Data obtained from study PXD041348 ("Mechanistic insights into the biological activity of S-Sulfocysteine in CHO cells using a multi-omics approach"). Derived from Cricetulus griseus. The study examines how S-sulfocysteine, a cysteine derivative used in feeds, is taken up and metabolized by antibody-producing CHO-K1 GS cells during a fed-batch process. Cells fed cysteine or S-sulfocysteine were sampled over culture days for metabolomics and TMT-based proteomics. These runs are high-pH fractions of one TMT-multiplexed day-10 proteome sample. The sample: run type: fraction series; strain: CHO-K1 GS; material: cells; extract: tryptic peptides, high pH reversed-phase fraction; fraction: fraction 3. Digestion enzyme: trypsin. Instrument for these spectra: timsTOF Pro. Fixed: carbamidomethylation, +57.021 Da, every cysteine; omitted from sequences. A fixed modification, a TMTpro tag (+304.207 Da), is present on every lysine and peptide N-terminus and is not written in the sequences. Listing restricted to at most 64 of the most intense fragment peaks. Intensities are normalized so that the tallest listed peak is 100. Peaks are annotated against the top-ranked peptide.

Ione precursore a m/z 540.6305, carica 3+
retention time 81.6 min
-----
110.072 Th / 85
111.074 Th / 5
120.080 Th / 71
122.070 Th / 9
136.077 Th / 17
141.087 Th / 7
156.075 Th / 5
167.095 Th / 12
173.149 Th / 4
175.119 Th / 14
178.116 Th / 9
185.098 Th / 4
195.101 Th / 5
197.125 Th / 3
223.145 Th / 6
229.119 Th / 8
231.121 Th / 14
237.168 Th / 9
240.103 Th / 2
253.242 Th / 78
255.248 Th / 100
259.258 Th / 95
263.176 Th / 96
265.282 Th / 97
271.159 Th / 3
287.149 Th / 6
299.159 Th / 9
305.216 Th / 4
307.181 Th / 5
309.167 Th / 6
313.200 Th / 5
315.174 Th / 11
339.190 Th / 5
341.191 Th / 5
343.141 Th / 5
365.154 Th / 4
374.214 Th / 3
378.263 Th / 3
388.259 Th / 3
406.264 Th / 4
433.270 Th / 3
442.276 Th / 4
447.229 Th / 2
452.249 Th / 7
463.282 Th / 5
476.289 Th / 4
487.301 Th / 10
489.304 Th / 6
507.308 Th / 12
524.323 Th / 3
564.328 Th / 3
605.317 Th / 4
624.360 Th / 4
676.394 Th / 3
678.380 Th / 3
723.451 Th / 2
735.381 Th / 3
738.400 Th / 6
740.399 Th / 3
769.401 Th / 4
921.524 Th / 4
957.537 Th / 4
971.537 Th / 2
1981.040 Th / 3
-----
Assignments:
H immonium 110.072
H immonium M+1 111.074
F immonium 120.080
y1 175.119
whole tag 305.216
y6++ 341.191
y3 374.214
a1 378.263
b1 406.264
y4 487.301
b2-H2O 489.304
b2 507.308
y5 624.360
y7 738.400
b4 769.401
Interpretation: TTFDLGGHIQAR
Confidence: 95%
Next best: none
Chemical formula: C65[13C]7H115N19[15N]2O21
Monoisotopic mass: 1618.8752 Da
Error: -3.4 ppm
Explained intensity: 25%
From protein: Small COPII coat GTPase SAR1B (SAR1B, Q9QVY3)
Protein positions: 72-83
Protein's organism: Cricetulus griseus
Neutral mass: 1618.870 Da
Peptide ends: one end was not made by the enzyme
Order taken from the database: F3-D4, Q10-A11